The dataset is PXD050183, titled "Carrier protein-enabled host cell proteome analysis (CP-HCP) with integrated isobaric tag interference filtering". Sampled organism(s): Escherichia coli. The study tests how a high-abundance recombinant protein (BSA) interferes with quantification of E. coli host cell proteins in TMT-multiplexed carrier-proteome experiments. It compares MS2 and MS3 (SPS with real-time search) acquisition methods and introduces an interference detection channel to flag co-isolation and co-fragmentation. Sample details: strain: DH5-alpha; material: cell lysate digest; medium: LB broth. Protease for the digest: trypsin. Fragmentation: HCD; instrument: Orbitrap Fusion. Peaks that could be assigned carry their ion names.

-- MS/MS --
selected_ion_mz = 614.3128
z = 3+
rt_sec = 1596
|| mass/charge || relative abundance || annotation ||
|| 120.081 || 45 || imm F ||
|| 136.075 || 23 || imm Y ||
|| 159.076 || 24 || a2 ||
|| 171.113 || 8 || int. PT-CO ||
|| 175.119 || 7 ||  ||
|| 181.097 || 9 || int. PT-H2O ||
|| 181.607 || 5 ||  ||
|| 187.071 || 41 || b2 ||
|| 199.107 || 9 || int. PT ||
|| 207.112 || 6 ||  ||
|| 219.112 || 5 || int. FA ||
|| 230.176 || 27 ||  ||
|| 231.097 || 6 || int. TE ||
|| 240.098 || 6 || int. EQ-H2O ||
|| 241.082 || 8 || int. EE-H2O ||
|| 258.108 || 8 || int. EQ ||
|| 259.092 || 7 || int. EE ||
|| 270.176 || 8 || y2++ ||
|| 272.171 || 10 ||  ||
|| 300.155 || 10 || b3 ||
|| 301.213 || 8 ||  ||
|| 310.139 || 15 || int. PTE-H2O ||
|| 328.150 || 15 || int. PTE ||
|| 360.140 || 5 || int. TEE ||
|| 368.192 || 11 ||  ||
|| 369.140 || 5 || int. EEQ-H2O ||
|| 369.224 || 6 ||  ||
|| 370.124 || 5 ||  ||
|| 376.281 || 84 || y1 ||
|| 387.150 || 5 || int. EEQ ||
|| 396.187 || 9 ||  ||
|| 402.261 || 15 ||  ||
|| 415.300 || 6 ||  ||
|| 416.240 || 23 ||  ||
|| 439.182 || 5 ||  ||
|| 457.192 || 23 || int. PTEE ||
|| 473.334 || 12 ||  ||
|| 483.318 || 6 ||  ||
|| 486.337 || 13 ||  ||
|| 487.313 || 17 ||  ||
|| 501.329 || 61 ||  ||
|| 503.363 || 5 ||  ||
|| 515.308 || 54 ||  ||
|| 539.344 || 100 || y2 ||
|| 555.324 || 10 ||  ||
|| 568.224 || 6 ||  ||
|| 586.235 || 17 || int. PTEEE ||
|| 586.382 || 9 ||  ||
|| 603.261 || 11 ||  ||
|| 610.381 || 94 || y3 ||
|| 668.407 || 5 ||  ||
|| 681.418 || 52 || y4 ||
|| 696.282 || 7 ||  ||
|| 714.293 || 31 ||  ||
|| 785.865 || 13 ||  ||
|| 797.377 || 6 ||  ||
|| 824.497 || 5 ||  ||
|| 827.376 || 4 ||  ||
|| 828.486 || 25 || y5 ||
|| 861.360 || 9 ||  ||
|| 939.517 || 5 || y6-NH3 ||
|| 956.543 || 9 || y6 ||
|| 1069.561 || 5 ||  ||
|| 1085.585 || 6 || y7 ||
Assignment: DALPTEEEQFAAYK(+229.16) - near certain
Molecular formula: C80[13C]4H126N17[15N]O28 | Theoretical neutral mass: 1839.9093 Da | Precursor error: +3.9 ppm | Matched intensity: 61% | Cleavages seen: 9 of 13 | Taxon: Escherichia coli | Observed mass: 1839.917 Da